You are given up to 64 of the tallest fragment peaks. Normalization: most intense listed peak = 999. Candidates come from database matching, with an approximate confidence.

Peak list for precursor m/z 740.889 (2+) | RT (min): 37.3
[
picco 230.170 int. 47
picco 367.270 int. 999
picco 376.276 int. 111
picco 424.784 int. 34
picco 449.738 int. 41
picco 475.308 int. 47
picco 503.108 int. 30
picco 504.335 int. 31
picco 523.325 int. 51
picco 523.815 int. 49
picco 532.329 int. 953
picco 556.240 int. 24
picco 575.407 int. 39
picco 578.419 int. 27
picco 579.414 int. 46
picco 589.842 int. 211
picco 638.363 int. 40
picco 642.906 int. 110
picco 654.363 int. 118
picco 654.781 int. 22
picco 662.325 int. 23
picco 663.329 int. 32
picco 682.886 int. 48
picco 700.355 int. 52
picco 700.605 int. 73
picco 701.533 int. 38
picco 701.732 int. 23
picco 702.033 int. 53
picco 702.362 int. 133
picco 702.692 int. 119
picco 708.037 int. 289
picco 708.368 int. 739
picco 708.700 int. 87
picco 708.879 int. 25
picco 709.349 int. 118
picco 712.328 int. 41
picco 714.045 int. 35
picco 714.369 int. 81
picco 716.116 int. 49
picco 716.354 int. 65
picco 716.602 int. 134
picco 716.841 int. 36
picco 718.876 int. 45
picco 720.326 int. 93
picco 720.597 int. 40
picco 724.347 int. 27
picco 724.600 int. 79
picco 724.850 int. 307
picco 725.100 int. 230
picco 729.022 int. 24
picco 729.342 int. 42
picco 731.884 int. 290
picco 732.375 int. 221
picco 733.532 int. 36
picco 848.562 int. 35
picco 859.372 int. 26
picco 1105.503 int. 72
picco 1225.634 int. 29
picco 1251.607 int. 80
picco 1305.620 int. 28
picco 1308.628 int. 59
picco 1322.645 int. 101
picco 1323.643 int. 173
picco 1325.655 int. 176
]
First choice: [Acetyl]-MEDNTDK[TMT6plex]K[TMT6plex]
Match probability: 0.99
Close rivals: none
Molecular formula: C56[13C]8H107N13[15N]2O22S | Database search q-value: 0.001 | Protein: Cell division cycle protein 48 homologue, putative (PF3D7_0619400, C6KT34) | Species: Plasmodium falciparum | Residues whose order the peaks leave open: none
Interpreted peaks: 532.329 (y5^2+) | 731.884 (p-H2O^2+) | 732.375 (p-NH3^2+) | 589.842 (y6^2+) | 654.363 (y7^2+) | 376.276 (y1) | 1105.503 (b7) | 523.325 (y5-H2O^2+) | 523.815 (y5-NH3^2+) | 475.308 (y4^2+) | 230.170 (intact tag) | 733.532 (y2) | 848.562 (y3)

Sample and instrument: Sample species: Plasmodium falciparum 3D7. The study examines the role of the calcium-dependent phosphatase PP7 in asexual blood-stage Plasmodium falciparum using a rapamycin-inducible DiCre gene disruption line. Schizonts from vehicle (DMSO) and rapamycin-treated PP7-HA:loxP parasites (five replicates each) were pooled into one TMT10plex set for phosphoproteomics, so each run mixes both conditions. Experimental condition: strain: 3D7 DiCre PP7-HA:loxP; material: schizonts (saponin-lysed parasite pellet); medium: RPMI 1640 with Albumax II in human erythrocytes; extract: SMOAC phosphopeptide enrichment, basic reversed-phase fractionation; tmt channels: vehicle (DMSO) vs rapamycin-induced PP7 disruption, 5 each; fraction: fraction 4. The protease here was trypsin. Note that the data were acquired on Orbitrap Eclipse with CID fragmentation.